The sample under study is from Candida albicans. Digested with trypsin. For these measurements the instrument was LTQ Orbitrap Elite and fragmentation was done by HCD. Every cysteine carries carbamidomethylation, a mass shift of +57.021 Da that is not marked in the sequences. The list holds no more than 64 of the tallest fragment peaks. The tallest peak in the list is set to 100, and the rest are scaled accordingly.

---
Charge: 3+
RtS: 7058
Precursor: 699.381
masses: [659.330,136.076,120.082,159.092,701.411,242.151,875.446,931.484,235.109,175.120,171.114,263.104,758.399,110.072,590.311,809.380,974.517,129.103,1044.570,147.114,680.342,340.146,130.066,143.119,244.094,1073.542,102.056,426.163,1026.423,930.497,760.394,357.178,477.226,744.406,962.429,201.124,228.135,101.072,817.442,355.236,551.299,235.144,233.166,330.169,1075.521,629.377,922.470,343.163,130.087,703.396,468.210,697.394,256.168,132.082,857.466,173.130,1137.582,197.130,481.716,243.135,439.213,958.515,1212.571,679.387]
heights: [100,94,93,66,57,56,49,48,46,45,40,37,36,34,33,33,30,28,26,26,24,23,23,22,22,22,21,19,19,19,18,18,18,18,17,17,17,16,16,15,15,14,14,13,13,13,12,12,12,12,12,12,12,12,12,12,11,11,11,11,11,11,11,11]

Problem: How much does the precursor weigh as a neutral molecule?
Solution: First m/z − 1.00728, then × 3: 2095.121 Da.

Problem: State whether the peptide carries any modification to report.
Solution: The answer is no.

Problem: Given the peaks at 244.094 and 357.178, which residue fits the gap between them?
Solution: Spacing 113.084 -> leucine or isoleucine (L/I), residue mass 113.084.

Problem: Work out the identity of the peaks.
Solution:
  175.120 y1
  659.330 y5
  330.169 y5++
  758.399 y6
  857.466 y7
  958.515 y8
  1073.542 y9
  244.094 b2
  357.178 b3
  697.394 b6
  468.210 b4-NH3
  679.387 b6-H2O
  101.072 a1
  228.135 internal-VAG
  343.163 internal-AGVD
  355.236 internal-LQL
  110.072 imm(H)
  136.076 imm(Y)

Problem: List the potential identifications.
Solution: QDLQLVVAGVDTVVPYSHR
Match probability: 0.99
Could also be: none
Likely also present: AMHVAEEEEFLEETFRQ (3+), giving b3 340.146, b4 439.213, y4 551.299, y5 680.342, y6 809.380, y7 922.470, b9 1026.423